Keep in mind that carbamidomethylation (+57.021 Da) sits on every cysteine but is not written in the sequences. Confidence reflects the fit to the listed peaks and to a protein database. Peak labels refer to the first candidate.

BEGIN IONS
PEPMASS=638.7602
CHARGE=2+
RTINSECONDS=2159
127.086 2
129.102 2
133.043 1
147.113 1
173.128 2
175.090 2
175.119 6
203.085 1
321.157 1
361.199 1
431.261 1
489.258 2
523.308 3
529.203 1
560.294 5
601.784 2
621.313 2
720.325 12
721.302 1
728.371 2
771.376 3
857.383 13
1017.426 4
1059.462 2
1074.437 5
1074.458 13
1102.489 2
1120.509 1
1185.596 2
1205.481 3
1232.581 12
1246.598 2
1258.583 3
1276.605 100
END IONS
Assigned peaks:
175.119: y1
361.199: y2
489.258: y3
560.294: y4
720.325: y5
857.383: y6
1074.437: y8
1205.481: y9
203.085: b2
175.090: a2
133.043: Imm-C(cam)
ID: AMGCHCAQWR
Estimated probability: 0.99
Modifications: only the fixed ones
Elemental formula: C51H77N19O14S3
Calculated monoisotopic mass: 1275.5060 Da
Precursor error: -0.1 ppm
Explained intensity: 24%
Cleavages seen: 8 of 9

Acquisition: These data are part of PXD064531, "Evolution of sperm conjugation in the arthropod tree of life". Recorded for this sample: organism: Cuerna striata; material: spermatostyles (pooled from several males); extract: SDS-PAGE gel slice, in-gel tryptic digest; fraction: gel slice 2. Proteolysis was carried out with trypsin. The instrument was Orbitrap Fusion Lumos.